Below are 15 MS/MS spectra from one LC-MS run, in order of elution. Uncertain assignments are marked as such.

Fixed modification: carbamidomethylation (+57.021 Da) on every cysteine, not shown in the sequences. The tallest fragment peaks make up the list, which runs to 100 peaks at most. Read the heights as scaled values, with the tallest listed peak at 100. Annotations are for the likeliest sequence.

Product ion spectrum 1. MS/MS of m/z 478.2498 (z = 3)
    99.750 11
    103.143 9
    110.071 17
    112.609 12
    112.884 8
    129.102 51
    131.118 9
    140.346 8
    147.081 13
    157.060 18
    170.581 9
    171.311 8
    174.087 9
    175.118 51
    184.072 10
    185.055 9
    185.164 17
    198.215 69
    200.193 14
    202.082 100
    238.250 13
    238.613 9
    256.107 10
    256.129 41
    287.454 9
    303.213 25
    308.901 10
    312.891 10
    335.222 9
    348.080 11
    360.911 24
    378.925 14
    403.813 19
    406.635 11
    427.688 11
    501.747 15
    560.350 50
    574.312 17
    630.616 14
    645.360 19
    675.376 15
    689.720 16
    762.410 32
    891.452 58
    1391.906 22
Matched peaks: 175.118 -> y1 +R | 303.213 -> y2 +K | 560.350 -> y4 +KE | 675.376 -> y5 +D | 762.410 -> y6 +S | 891.452 -> y7 +E | 202.082 -> b2 +SN | 501.747 -> y8-NH3++ | 184.072 -> b2-H2O | 185.055 -> b2-NH3 | 174.087 -> a2
Top candidate: SNVLQESDKEKR
Assignment confidence: 99%
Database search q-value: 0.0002 | Protein match: Hepatopoietin-A (A0A3Q0KP79) | Protein positions: 609-620

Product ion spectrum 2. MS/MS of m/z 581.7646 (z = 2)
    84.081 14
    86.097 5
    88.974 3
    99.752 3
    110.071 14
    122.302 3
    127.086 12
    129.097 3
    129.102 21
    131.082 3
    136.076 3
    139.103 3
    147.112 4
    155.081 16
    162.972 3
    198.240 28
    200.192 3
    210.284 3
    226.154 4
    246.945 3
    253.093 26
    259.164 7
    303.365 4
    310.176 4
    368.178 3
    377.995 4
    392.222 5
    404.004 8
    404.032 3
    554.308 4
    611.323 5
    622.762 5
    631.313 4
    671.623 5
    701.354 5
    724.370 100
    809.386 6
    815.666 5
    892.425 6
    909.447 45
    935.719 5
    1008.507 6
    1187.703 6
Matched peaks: 147.112 -> y1 +K | 310.176 -> y2 +Y | 809.386 -> y6 | 253.093 -> b2 +DH | 129.102 -> y1-H2O | 892.425 -> y7-H2O | 84.081 -> imm. K-NH3 | 110.071 -> imm. H | 136.076 -> imm. Y
Top candidate: DHTTHFNYK
Assignment confidence: 90%
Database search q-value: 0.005 | Protein match: Hypotheticial protein (G4VN09) | Protein positions: 54-62

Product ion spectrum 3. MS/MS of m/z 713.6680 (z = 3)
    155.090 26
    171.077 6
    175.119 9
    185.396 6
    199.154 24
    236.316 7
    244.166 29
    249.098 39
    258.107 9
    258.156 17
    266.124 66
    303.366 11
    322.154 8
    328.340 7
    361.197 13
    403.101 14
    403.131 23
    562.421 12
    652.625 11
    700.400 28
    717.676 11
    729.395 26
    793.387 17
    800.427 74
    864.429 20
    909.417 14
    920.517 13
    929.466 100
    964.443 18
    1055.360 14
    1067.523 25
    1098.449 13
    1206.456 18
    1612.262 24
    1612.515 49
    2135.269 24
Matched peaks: 175.119 -> y1 +R | 322.154 -> y2 +M(ox) | 793.387 -> y6 | 864.429 -> y7 +A | 266.124 -> b2 +HQ | 909.417 -> b16++ | 258.156 -> y2-CH4SO | 800.427 -> y7-CH4SO | 929.466 -> y8-CH4SO | 249.098 -> b2-NH3 | 361.197 -> b3-H2O
Top candidate: HQLEAQSNTHEATIQEM(ox)R
Assignment confidence: 90%
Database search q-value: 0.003

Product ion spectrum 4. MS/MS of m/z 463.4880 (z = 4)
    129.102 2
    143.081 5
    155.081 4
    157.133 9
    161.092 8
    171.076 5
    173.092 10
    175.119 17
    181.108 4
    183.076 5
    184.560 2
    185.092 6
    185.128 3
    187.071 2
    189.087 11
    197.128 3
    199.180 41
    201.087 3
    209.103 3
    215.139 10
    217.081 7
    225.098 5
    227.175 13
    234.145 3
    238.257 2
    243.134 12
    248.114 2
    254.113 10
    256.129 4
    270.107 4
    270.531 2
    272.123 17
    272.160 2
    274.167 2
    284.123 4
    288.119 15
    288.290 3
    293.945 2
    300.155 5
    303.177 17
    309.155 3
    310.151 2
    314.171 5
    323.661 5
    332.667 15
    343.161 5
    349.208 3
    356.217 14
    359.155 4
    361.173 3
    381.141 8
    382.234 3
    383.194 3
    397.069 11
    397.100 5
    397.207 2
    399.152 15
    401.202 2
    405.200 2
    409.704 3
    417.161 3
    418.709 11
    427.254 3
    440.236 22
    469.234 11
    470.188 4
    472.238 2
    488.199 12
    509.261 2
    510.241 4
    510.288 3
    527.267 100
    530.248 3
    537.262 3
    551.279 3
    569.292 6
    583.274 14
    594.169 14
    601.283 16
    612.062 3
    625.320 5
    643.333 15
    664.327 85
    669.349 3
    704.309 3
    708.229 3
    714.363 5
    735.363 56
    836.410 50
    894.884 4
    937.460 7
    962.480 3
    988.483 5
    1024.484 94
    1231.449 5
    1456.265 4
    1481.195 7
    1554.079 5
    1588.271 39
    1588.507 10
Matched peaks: 175.119 -> y1 +R | 303.177 -> y2 +Q | 440.236 -> y3 +H | 527.267 -> y4 +S | 664.327 -> y5 +H | 332.667 -> y5++ | 735.363 -> y6 +A | 836.410 -> y7 +T | 418.709 -> y7++ | 937.460 -> y8 +T | 469.234 -> y8++ | 1024.484 -> y9 +S | 569.292 -> y10++ +I | 227.175 -> b2 +II | 356.217 -> b3 +E | 427.254 -> b4 +A | 643.333 -> b6 +TD | 714.363 -> b7 +A | 509.261 -> y4-H2O | 510.241 -> y4-NH3 | 323.661 -> y5-H2O++ | 409.704 -> y7-H2O++ | 510.288 -> b5-H2O | 625.320 -> b6-H2O | 199.180 -> a2 | 155.081 -> internal AT-H2O | 157.133 -> internal AI-CO | 161.092 -> internal ST-CO | 171.076 -> internal ST-H2O | 173.092 -> internal AT | 181.108 -> internal AH-CO | 183.076 -> internal EA-H2O | 185.128 -> internal AI | 187.071 -> internal DA | 189.087 -> internal ST | 201.087 -> internal EA | 209.103 -> internal AH | 215.139 -> internal IE-CO | 217.081 -> internal TD | 225.098 -> internal HS | 243.134 -> internal IE | 270.107 -> internal ATD-H2O | 272.160 -> internal AIS | 288.119 -> internal ATD | 300.155 -> internal DAI | 310.151 -> internal TAH | 314.171 -> internal IEA | 359.155 -> internal ATDA | 361.173 -> internal STTA | 401.202 -> internal TDAI | 417.161 -> internal EATD
Top candidate: IIEATDAISTTAHSHQR
Assignment confidence: 99%
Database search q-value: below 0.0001

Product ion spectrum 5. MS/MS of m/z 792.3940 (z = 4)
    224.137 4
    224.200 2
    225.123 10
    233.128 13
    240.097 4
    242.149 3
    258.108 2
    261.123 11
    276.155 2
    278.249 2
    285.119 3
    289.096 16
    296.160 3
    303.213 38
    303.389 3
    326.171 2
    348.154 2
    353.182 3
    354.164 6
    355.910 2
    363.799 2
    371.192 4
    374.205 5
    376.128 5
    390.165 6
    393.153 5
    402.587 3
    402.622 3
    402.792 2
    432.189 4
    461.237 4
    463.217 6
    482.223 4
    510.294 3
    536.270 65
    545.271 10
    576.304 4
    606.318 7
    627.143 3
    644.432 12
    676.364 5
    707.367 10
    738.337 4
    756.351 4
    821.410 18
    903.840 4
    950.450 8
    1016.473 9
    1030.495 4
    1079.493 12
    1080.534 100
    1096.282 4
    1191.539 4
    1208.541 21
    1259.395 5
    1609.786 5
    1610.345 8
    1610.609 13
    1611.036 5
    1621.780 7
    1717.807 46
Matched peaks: 303.213 -> y2 +KR | 606.318 -> y5 +TSD | 707.367 -> y6 +T | 821.410 -> y7 +N | 950.450 -> y8 +E | 1079.493 -> y9 +E | 1208.541 -> y10 +E | 1717.807 -> y15 | 242.149 -> b2 +QL | 371.192 -> b3 +E | 224.137 -> b2-H2O | 225.123 -> b2-NH3 | 353.182 -> b3-H2O | 354.164 -> b3-NH3 | 482.223 -> b4-NH3 | 756.351 -> b7-H2O | 1016.473 -> b9-H2O | 296.160 -> internal PPT | 348.154 -> internal SPY | 374.205 -> internal PYL | 461.237 -> internal SPYL | 510.294 -> internal PPTTI | 676.364 -> internal PYLSSK
Top candidate: QLEQSTSPYLSSKPPTTIEEENTTSDKR
Assignment confidence: 90%
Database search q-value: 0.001 | Protein match: OCIA domain-containing protein (G4VJT4) | Protein positions: 137-164

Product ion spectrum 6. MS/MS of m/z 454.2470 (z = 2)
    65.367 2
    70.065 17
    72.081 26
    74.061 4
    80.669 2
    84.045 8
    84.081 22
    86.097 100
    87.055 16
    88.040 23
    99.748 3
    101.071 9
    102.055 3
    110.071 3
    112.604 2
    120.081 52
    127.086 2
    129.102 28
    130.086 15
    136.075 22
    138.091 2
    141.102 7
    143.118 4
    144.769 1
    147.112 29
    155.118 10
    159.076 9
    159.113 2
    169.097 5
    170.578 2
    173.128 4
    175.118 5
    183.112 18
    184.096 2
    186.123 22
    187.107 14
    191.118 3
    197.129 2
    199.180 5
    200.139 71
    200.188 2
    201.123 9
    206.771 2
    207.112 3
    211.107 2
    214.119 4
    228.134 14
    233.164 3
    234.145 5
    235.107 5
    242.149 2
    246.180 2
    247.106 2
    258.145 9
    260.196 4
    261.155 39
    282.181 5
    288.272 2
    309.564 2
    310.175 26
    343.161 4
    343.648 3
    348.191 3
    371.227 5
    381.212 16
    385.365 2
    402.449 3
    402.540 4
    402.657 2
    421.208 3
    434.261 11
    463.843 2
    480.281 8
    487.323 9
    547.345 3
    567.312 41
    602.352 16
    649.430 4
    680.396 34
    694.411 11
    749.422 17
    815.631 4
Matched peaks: 147.112 -> y1 +K | 260.196 -> y2 +L | 487.323 -> y5 +GGL | 602.352 -> y6 +D | 749.422 -> y7 +F | 159.076 -> b2 +SA | 129.102 -> y1-H2O | 130.086 -> y1-NH3 | 228.134 -> internal GGL | 343.161 -> internal DGGL | 84.081 -> imm. K-NH3 | 86.097 -> imm. L/I | 88.040 -> imm. D | 120.081 -> imm. F
Top candidate: SAFDGGLLK
Assignment confidence: 99%
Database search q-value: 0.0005 | Protein match: Vacuolar protein-sorting-associated protein 36 (G4VK07) | Protein positions: 43-51

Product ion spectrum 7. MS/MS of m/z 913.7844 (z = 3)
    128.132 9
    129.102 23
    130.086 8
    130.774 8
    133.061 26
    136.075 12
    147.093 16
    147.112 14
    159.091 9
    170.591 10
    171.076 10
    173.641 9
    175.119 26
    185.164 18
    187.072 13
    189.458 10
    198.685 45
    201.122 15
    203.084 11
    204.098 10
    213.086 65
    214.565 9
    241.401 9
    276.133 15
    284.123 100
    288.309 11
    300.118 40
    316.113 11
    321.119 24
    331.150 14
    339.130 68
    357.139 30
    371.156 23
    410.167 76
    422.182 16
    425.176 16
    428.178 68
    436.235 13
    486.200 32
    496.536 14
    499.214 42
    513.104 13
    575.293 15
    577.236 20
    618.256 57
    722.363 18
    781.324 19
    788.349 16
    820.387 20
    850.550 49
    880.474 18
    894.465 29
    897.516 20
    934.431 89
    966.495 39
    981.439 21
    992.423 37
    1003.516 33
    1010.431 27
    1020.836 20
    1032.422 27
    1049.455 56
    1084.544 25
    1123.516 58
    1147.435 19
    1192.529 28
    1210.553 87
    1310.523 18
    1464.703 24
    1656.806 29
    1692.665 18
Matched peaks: 175.119 -> y1 +R | 820.387 -> y7 | 934.431 -> y8 +N | 1049.455 -> y9 +D | 357.139 -> b4 | 428.178 -> b5 +A | 499.214 -> b6 +A | 1084.544 -> b11 | 1464.703 -> b15 | 1032.422 -> y9-NH3 | 339.130 -> b4-H2O | 410.167 -> b5-H2O | 284.123 -> internal PAD
Top candidate: (pyro)-QGSTAASTLQRPPADLLDNNSTQQSR
Assignment confidence: 90%
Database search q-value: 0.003 | Protein match: Adducin related protein (G4V7X9) | Protein positions: 408-433

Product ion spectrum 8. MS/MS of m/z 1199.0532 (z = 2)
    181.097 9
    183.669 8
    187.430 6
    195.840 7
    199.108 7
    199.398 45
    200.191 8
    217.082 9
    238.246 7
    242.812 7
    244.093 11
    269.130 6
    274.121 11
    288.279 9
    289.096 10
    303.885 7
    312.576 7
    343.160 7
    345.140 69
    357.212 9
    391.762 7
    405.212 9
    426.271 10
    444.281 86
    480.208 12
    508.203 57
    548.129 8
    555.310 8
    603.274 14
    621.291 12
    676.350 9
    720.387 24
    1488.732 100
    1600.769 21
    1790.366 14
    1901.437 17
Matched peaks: 444.281 -> y4 | 720.387 -> y6 +FE | 1488.732 -> y13 | 217.082 -> b2 +TD | 345.140 -> b3 +Q | 508.203 -> b4 +Y | 621.291 -> b5 +I | 426.271 -> y4-H2O | 555.310 -> y5-H2O | 603.274 -> b5-H2O | 480.208 -> a4 | 181.097 -> internal PT-H2O | 199.108 -> internal PT | 244.093 -> internal DQ | 274.121 -> internal IC | 289.096 -> internal CQ | 405.212 -> internal QYI
Top candidate: TDQYICQPNSNNEIFEPTVK
Assignment confidence: 90%
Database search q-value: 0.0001 | Protein match: Annexin (G4VI63) | Protein positions: 159-178

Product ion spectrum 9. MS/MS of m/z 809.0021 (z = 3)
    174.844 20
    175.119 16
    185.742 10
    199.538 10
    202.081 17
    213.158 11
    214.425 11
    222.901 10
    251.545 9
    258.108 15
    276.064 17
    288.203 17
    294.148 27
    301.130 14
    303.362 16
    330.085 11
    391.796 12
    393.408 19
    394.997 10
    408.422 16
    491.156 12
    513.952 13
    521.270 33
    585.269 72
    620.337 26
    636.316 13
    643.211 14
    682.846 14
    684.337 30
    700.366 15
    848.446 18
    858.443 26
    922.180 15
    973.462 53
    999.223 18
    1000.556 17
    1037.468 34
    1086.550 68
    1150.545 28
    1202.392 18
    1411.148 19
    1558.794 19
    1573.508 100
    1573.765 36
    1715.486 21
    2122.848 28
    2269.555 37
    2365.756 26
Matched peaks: 294.148 -> y2 +M(ox)K | 585.269 -> y5 +GSF | 684.337 -> y6 +V | 276.064 -> b2 +CD | 491.156 -> b4 +TN | 521.270 -> y5-CH4SO | 620.337 -> y6-CH4SO | 848.446 -> y8-CH4SO
Top candidate: CDTNTSWNSSSTDGDLVGSFM(ox)K
Assignment confidence: 60%

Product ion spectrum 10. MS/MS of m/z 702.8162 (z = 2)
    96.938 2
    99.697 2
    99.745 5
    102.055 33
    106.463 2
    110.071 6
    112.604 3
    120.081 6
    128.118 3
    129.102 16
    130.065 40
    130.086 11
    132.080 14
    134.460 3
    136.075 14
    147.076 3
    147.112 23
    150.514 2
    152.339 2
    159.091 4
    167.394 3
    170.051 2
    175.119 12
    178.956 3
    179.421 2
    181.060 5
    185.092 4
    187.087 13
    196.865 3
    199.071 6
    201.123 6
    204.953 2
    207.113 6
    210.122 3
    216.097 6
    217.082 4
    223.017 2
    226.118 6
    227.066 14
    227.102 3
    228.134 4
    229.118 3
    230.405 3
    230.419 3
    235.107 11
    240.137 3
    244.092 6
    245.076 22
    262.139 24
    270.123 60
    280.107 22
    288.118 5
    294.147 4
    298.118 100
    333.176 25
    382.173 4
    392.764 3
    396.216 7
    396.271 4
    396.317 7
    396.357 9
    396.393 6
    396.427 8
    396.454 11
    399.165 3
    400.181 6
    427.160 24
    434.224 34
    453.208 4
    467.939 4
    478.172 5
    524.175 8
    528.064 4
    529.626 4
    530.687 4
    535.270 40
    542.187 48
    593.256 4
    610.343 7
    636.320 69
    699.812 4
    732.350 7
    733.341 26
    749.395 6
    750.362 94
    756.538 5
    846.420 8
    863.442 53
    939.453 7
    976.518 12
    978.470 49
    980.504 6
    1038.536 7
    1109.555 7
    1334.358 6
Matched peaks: 147.112 -> y1 +K | 262.139 -> y2 +D | 333.176 -> y3 +A | 434.224 -> y4 +T | 535.270 -> y5 +T | 636.320 -> y6 +T | 750.362 -> y7 +N | 863.442 -> y8 +L | 978.470 -> y9 +D | 298.118 -> b2 +(pyro)-QW | 427.160 -> b3 +E | 542.187 -> b4 +D | 129.102 -> y1-H2O | 130.086 -> y1-NH3 | 732.350 -> y7-H2O | 733.341 -> y7-NH3 | 846.420 -> y8-NH3 | 280.107 -> b2-H2O | 524.175 -> b4-H2O | 270.123 -> a2 | 399.165 -> a3 | 201.123 -> internal DL-CO | 216.097 -> internal NT | 217.082 -> internal ED-CO | 227.066 -> internal ED-H2O | 228.134 -> internal LN | 229.118 -> internal DL | 245.076 -> internal ED | 288.118 -> internal TAD | 102.055 -> imm. E | 159.091 -> imm. W
Top candidate: (pyro)-QWEDLNTTTADK
Assignment confidence: 99%
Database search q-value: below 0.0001 | Protein match: Spectrin beta chain (A0A3Q0KNV9) | Protein positions: 1366-1377

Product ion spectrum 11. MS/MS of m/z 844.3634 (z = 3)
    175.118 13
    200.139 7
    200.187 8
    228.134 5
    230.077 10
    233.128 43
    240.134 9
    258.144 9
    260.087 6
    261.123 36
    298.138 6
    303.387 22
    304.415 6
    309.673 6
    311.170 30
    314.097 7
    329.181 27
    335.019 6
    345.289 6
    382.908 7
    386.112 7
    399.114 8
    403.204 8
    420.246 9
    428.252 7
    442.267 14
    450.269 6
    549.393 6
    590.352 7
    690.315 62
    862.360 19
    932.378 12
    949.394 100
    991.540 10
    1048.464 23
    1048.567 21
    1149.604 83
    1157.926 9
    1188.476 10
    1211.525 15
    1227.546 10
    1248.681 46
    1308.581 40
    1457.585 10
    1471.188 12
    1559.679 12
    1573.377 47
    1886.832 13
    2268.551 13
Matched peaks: 175.118 -> y1 +R | 403.204 -> y3 +NN | 690.315 -> y6 +GTE | 862.360 -> y8 +GD | 949.394 -> y9 +S | 1048.464 -> y10 +V | 1211.525 -> y11 +Y | 1308.581 -> y12 +P | 230.077 -> b2 +DN | 399.114 -> b4-NH3 | 260.087 -> internal SGD
Top candidate: DNEGIDSEISYPYVSGDGTENNR
Assignment confidence: 90%
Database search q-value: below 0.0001 | Protein match: Cathepsin L3 (CL3, B4XC67) | Protein positions: 226-248

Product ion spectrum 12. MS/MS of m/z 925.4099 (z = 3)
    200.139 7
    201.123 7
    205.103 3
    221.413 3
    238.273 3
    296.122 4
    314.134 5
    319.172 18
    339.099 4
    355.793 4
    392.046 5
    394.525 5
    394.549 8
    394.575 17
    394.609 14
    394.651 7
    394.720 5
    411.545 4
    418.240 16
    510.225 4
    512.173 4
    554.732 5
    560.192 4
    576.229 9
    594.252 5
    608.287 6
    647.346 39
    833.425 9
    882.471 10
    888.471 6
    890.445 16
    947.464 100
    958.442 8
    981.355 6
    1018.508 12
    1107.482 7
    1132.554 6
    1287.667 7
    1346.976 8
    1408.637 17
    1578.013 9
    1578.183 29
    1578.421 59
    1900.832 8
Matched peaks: 319.172 -> y3 +GSR | 418.240 -> y4 +V | 647.346 -> y6 +TQ | 833.425 -> y7 +W | 890.445 -> y8 +G | 947.464 -> y9 +G | 1018.508 -> y10 +A | 1132.554 -> y11 +N | 201.123 -> b2 +TV | 958.442 -> b9-H2O | 296.122 -> internal PSE-H2O | 314.134 -> internal PSE | 576.229 -> internal PSEFD
Top candidate: TVPSEFDSLYEDDSGNAGGWTQVGSR
Assignment confidence: 90%
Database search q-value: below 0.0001

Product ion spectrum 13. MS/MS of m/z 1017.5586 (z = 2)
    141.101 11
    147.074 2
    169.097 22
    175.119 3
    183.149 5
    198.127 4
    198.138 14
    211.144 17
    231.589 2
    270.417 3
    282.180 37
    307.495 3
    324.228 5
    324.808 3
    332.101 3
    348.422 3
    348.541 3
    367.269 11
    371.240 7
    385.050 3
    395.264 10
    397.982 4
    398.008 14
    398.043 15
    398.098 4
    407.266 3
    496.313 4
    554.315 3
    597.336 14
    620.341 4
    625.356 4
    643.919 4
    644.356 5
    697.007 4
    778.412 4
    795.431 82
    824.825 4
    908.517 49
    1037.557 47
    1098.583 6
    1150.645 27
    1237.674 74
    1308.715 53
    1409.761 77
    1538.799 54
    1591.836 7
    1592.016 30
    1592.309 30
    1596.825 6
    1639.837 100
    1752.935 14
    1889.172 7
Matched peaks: 175.119 -> y1 +R | 371.240 -> y3 +PV | 597.336 -> y5 +PE | 795.431 -> y7 +PT | 908.517 -> y8 +L | 1037.557 -> y9 +E | 1150.645 -> y10 +L | 1237.674 -> y11 +S | 1308.715 -> y12 +A | 1409.761 -> y13 +T | 1538.799 -> y14 +E | 1639.837 -> y15 +T | 1752.935 -> y16 +I | 169.097 -> b2 +AP | 282.180 -> b3 +L | 395.264 -> b4 +I | 496.313 -> b5 +T | 625.356 -> b6 +E | 778.412 -> y7-NH3 | 141.101 -> a2 | 367.269 -> a4 | 183.149 -> internal PL-CO | 211.144 -> internal PL | 324.228 -> internal PLI | 554.315 -> internal PLITE
Top candidate: APLITETASLELPTPEPVR
Assignment confidence: 99%
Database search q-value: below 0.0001 | Protein match: RRM domain-containing protein (A0A5K4F3L3) | Protein positions: 52-70

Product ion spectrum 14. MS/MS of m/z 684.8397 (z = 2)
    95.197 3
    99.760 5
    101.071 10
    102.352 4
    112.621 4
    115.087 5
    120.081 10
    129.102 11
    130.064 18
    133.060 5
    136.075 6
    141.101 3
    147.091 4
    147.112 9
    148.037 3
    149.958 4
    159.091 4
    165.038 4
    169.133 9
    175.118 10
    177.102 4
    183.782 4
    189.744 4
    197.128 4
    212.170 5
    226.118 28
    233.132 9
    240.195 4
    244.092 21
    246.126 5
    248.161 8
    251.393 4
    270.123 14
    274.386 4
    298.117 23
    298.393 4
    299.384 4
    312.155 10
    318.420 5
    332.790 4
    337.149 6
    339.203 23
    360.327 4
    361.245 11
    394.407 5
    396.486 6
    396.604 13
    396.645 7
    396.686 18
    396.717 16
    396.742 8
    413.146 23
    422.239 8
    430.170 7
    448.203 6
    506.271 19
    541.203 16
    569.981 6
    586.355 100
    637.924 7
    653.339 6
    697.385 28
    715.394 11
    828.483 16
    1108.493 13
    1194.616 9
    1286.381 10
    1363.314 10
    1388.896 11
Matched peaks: 147.112 -> y1 +K | 248.161 -> y2 +T | 361.245 -> y3 +L | 586.355 -> y5 +PQ | 715.394 -> y6 +E | 828.483 -> y7 +L | 298.117 -> b2 +(pyro)-QW | 413.146 -> b3 +D | 541.203 -> b4 +Q | 129.102 -> y1-H2O | 697.385 -> y6-H2O | 270.123 -> a2 | 339.203 -> internal PQL | 430.170 -> internal WDQ | 101.071 -> imm. Q | 159.091 -> imm. W
Top candidate: (pyro)-QWDQLEPQLTK
Assignment confidence: 99%
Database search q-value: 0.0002 | Protein match: Prominin (Prom) protein (G4VDS9) | Protein positions: 407-417

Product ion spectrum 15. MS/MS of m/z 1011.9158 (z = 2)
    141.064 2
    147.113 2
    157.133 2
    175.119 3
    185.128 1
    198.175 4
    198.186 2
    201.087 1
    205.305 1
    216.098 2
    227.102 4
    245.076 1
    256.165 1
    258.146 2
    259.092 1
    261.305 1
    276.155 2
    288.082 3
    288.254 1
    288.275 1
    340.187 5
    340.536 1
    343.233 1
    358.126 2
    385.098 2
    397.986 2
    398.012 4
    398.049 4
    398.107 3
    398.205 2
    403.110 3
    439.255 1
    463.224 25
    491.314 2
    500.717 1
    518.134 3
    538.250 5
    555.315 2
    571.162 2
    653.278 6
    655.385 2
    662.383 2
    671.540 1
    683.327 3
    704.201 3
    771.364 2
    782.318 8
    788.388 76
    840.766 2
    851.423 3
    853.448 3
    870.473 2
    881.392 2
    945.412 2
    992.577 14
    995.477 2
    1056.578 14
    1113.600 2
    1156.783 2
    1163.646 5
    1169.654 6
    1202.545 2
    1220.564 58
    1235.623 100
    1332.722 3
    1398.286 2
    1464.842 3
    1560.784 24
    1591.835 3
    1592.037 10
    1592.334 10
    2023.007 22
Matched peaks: 147.113 -> y1 +K | 276.155 -> y2 +E | 538.250 -> y4 +FD | 653.278 -> y5 +D | 782.318 -> y6 +E | 881.392 -> y7 +V | 1220.564 -> y10 +PEL | 704.201 -> b7 | 258.146 -> y2-H2O | 1202.545 -> y10-H2O | 571.162 -> b6-H2O
Top candidate: ADDGDDDVPELVEDFDEK
Assignment confidence: 90%
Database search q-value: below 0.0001 | Protein match: Transcription factor BTF3 (G4VLL3) | Protein positions: 134-151

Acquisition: Taxon: Schistosoma mansoni. Recorded for this sample: material: esophageal fragment of adult worm; time: adult, 45 days after mouse infection. The digestion used trypsin. The instrument in this experiment was Q Exactive HF.